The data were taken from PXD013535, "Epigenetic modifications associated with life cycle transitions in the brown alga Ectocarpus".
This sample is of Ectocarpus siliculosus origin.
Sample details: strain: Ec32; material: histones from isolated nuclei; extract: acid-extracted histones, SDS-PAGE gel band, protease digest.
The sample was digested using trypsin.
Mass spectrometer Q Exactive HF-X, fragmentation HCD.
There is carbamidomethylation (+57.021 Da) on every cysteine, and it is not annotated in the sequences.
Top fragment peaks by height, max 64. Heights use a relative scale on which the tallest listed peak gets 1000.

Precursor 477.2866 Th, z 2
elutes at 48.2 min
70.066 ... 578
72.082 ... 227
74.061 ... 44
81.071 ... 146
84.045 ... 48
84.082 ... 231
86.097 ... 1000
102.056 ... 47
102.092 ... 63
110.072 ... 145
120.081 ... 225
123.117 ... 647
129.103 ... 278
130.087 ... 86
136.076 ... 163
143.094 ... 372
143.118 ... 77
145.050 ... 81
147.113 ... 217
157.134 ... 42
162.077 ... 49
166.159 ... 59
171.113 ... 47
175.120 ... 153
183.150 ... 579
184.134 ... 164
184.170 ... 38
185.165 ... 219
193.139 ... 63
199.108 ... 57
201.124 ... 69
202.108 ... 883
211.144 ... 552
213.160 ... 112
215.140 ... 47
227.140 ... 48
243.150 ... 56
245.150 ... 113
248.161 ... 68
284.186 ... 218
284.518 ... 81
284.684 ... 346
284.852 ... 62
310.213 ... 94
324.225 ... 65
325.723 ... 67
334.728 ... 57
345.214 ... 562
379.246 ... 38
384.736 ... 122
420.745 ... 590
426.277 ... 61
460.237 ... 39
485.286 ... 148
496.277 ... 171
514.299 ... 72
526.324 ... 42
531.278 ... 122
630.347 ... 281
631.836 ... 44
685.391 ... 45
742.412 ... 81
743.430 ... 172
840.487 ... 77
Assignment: IPLVADPTK
Reliability: firm, 99%
Lower-ranked matches: none
Calculated monoisotopic mass: 952.5593 Da | Explained intensity: 56% | Cleavages seen: 8 of 8 | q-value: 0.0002 | Neutral mass: 952.559 Da
Annotated peaks: L/I immonium = 86.097; y8++ = 420.745; a2 = 183.150; P immonium = 70.066; y3 = 345.214; b2 = 211.144; y6 = 630.347; y1-H2O = 129.103; K-NH3 immonium = 84.082; V immonium = 72.082; int LV-CO = 185.165; y1 = 147.113; y7 = 743.430; int PLVAD = 496.277; y5 = 531.278; int LV = 213.160; int PLV = 310.213; y1-NH3 = 130.087; int VA-CO = 143.118; y8 = 840.487; y2 = 248.161; b3 = 324.225; int PT = 199.108; int VA = 171.113; T immonium = 74.061; y4 = 460.237